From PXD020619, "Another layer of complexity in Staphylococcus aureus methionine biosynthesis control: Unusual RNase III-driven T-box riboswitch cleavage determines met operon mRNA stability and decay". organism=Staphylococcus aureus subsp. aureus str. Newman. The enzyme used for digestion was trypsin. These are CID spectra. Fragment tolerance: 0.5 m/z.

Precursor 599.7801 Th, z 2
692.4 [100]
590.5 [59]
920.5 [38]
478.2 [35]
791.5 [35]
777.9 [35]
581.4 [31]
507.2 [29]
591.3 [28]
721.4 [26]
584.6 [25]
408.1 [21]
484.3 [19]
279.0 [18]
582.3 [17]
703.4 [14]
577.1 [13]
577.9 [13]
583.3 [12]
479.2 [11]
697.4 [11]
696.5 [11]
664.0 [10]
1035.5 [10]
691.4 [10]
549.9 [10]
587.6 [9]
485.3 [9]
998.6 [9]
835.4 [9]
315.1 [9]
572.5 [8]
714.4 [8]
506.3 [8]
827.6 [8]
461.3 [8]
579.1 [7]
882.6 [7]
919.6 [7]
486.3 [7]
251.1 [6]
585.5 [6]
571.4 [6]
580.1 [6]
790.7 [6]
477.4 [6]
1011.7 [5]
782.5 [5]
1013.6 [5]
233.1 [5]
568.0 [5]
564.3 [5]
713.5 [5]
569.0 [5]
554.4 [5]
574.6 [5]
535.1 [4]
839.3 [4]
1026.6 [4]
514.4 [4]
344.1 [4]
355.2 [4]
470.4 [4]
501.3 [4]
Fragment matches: 251.1: a2, 279.0: b2, 315.1: y2, 408.1: b3, 478.2: y3, 479.2: y3 13C, 507.2: b4, 590.5: precursor-H2O^2, 692.4: y5, 703.4: b6-H2O, 721.4: b6, 791.5: y6, 920.5: y7, 1026.6: b8-H2O, 1035.5: y8
Proposed peptide: YDEVTIYC(cam)K(+8)
How sure: 99%
Other possibilities: none in contention
Modified residues: carbamidomethylation on C8 and a heavy SILAC label on K9 | Elemental formula: C47[13C]6H79N9[15N]2O18S | Intensity explained: 48% | Bonds covered: 6 of 8 | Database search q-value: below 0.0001 | Protein: Uncharacterized protein (NWMN_0677, A0A0H3K7H0) | Precursor neutral mass: 1197.546 Da